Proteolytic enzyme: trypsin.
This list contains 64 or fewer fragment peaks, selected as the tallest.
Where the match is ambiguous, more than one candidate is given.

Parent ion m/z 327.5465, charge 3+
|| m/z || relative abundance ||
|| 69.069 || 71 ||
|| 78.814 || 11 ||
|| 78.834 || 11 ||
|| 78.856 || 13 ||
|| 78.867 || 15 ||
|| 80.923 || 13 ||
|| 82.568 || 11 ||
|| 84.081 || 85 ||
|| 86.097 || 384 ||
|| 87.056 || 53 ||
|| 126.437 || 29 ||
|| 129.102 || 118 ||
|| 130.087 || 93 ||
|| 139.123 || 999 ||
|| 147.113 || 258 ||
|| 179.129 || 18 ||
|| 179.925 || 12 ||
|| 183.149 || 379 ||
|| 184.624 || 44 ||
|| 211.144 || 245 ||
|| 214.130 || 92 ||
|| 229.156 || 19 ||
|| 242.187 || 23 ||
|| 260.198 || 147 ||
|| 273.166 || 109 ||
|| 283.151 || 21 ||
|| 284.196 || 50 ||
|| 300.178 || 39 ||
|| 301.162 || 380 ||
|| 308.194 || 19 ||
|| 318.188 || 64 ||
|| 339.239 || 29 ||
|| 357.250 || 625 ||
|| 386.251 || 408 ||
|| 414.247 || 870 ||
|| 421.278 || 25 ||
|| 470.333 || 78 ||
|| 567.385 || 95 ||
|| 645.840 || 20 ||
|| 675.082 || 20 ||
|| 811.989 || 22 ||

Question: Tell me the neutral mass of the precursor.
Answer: (m/z − 1.00728) × 3 = 979.618 Da.

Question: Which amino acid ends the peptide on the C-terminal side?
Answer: The residue is lysine (K).

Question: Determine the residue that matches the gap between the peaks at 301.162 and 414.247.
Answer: Observed 113.085, residue mass 113.084, matched to leucine or isoleucine (L/I).

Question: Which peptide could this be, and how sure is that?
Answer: {"RGSIPLPLK": "99%"}

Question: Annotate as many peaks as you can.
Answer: 84.08 -> K-NH3 immonium; 86.10 -> L/I immonium; 129.10 -> y1-H2O; 130.09 -> y1-NH3; 147.11 -> y1; 179.13 -> y3 2+; 183.15 -> internal IP-CO; 211.14 -> internal IP; 214.13 -> b2; 242.19 -> y2-H2O; 260.20 -> y2; 273.17 -> a3; 283.15 -> b3-H2O; 284.20 -> y5 2+; 301.16 -> b3; 308.19 -> internal PLP; 339.24 -> y3-H2O; 357.25 -> y3; 386.25 -> a4; 414.25 -> b4; 421.28 -> internal IPLP; 470.33 -> y4; 567.39 -> y5